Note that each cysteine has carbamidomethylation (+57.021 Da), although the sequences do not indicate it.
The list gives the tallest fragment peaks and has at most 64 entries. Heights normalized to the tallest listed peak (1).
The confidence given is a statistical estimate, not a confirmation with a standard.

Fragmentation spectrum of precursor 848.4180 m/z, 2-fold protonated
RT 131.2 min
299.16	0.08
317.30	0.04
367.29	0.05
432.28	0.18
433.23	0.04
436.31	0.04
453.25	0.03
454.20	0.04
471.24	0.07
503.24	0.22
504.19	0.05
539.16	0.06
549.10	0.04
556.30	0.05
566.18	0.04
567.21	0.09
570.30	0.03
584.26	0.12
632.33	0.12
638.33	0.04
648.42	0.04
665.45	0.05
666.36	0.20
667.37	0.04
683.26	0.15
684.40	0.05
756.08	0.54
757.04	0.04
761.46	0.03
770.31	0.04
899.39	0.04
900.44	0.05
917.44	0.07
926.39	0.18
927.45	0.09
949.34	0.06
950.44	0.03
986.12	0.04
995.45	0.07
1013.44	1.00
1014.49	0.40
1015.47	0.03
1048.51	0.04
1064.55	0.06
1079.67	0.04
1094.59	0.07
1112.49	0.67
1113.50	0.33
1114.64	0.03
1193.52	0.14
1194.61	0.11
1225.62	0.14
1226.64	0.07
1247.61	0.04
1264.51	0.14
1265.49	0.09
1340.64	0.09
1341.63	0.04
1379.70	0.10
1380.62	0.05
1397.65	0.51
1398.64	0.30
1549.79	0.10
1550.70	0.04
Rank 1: NAIGDIVSM[+15.9949]FEAN[+0.9840]GLK (prob. 0.98)
Modified residues: oxidation on M9 and deamidation on N13; Formula: C73H118N18O26S; Calculated monoisotopic mass: 1694.8185 Da; Share of listed intensity explained: 92%; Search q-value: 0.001; Protein: Nucleoside diphosphate kinase (ndk, Q6MGU4); Protein's organism: Bdellovibrio bacteriovorus; Neutral mass: 1694.821 Da
Interpreted peaks:
299.16	0.08 b3
317.30	0.04 y3
367.29	0.05 ?
432.28	0.18 y4
433.23	0.04 y4 iso1
436.31	0.04 ?
453.25	0.03 b5-18
454.20	0.04 b5-17
471.24	0.07 b5
503.24	0.22 y5
504.19	0.05 y5 iso1
539.16	0.06 ?
549.10	0.04 ?
556.30	0.05 a6
566.18	0.04 b6-18
567.21	0.09 b6-17
570.30	0.03 ?
584.26	0.12 b6
632.33	0.12 y6
638.33	0.04 ?
648.42	0.04 ?
665.45	0.05 b7-18
666.36	0.20 b7-17
667.37	0.04 b7-17 iso1
683.26	0.15 b7
684.40	0.05 b7 iso1
756.08	0.54 y14^2
757.04	0.04 ?
761.46	0.03 y7-18
770.31	0.04 b8
899.39	0.04 b9-18
900.44	0.05 b9-17
917.44	0.07 b9
926.39	0.18 y8
927.45	0.09 y8 iso1
949.34	0.06 ?
950.44	0.03 ?
986.12	0.04 ?
995.45	0.07 y9-18
1013.44	1.00 y9
1014.49	0.40 y9 iso1
1015.47	0.03 ?
1048.51	0.04 ?
1064.55	0.06 b10
1079.67	0.04 ?
1094.59	0.07 y10-18
1112.49	0.67 y10
1113.50	0.33 y10 iso1
1114.64	0.03 ?
1193.52	0.14 b11
1194.61	0.11 b11 iso1
1225.62	0.14 y11
1226.64	0.07 y11 iso1
1247.61	0.04 b12-17
1264.51	0.14 b12
1265.49	0.09 b12 iso1
1340.64	0.09 y12
1341.63	0.04 y12 iso1
1379.70	0.10 b13 or y13-18
1380.62	0.05 ?
1397.65	0.51 y13
1398.64	0.30 y13 iso1
1549.79	0.10 b15
1550.70	0.04 b15 iso1

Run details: The sample: organism: Bdellovibrio bacteriovorus; material: cells; extract: sucrose gradient top fraction (soluble cytosolic proteins); method: LTQ Orbitrap Velos, CID, 120 min stepped gradient. The digesting enzyme was trypsin. Spectra were acquired by CID fragmentation. The fragment scans are low resolution (about ±0.5 m/z).